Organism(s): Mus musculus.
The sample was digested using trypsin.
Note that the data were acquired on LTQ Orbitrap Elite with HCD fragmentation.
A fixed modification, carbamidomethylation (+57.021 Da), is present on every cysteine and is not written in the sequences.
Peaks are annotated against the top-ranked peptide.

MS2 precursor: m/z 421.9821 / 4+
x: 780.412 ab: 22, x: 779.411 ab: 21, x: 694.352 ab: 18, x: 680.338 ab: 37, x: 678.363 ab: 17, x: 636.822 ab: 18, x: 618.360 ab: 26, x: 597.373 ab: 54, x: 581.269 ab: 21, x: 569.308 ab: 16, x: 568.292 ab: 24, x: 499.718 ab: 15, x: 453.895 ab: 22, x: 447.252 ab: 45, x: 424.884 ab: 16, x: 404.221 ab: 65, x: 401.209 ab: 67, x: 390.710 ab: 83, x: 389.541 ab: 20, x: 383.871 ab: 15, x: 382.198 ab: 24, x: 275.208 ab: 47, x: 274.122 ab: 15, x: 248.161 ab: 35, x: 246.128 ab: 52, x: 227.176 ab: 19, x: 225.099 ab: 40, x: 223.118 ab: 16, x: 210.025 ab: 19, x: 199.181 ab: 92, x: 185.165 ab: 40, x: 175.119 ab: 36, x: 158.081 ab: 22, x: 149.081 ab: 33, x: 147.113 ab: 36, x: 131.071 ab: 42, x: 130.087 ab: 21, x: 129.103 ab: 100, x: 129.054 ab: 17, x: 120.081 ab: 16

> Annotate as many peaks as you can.
147.113 y1
275.208 y2
678.363 y5
779.411 y6
568.292 y10 2+
636.822 y11 2+
424.884 y11 3+
680.338 y12 2+
453.895 y12 3+
227.176 b2
404.221 b8 2+
129.103 y1-H2O
130.087 y1-NH3
199.181 a2

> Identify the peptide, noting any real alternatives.
LLVSHGAEVTCKDKK (confidence 0.99)

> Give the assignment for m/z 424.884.
At m/z 424.884: y11 3+, corresponding to the last 11 residues (HGAEVTCKDKK), charge 3+.